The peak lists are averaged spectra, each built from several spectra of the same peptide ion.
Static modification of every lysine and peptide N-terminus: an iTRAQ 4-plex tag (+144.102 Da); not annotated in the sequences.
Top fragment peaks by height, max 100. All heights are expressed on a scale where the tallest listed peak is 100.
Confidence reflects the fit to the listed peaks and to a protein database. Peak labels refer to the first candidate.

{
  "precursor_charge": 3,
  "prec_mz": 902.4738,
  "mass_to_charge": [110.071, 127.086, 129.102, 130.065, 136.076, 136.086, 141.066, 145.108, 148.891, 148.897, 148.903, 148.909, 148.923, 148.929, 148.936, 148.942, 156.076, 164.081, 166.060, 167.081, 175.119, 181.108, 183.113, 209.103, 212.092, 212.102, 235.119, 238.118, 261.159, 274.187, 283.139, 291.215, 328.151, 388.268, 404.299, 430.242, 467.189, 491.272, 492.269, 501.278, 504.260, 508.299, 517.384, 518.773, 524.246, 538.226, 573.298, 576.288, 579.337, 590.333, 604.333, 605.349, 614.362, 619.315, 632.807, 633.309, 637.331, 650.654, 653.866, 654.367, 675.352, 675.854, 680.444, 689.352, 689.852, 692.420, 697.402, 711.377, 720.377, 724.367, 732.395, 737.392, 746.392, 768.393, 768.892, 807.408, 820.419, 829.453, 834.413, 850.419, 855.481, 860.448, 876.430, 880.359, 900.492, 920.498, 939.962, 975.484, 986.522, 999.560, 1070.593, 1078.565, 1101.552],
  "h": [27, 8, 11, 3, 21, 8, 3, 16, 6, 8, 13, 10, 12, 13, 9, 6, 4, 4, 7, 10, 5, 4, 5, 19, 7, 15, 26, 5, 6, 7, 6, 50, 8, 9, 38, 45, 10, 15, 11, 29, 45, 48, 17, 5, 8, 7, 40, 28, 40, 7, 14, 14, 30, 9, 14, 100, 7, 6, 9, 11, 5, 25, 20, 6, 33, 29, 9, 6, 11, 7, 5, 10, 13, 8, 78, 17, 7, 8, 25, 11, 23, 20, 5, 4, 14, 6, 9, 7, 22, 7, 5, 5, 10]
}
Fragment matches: 175.119 y(1) +R | 274.187 y(2) +V | 508.299 y(4) +PH | 579.337 y(5) +A | 692.420 y(6) +L | 855.481 y(7) +Y | 986.522 y(8) +M | 1101.552 y(9) +D | 504.260 b(3) +MLD | 633.309 b(4) +E | 518.773 b(6)^2 +MK | 576.288 b(7)^2 +D | 689.852 b(9)^2 +NL | 746.392 b(10)^2 +L | 860.448 b(12)^2 +LD | 491.272 y(4)-17 | 737.392 b(10)-18^2 | 110.071 imm(H) | 136.076 imm(Y) | 145.108 intact tag
Top hit: MLDEMKDNLLLDMYLAPHVR (confident, 99%)
Modified residues: only the fixed ones; Monoisotopic mass: 2704.3994 Da; Intensity explained: 36%; Backbone bonds with an ion: 14 of 19; Stretches of unproven order: M1-D3, M5-K6, N8-L9, P17-H18

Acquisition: The sample was obtained from Plasmodium falciparum. The data were collected using HCD fragmentation.